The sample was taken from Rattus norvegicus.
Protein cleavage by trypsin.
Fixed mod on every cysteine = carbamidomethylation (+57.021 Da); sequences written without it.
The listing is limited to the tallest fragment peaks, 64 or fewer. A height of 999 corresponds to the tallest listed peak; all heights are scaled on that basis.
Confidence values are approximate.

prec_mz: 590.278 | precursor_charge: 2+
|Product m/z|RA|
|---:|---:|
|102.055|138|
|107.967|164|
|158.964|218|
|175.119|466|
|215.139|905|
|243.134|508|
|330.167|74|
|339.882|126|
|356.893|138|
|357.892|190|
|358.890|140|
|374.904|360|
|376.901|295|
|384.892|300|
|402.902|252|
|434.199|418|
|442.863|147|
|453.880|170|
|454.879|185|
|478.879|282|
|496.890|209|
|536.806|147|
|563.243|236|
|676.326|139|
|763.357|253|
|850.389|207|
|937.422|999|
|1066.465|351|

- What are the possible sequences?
  IESSSLQ(+0.98)GSDR [99%]

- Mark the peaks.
  - imm. E, 102.055
- y1, 175.119
- a2, 215.139
- b2, 243.134
- b3, 330.167
- y4, 434.199
- y5, 563.243
- y6, 676.326
- y7, 763.357
- y8, 850.389
- y9, 937.422
- y10, 1066.465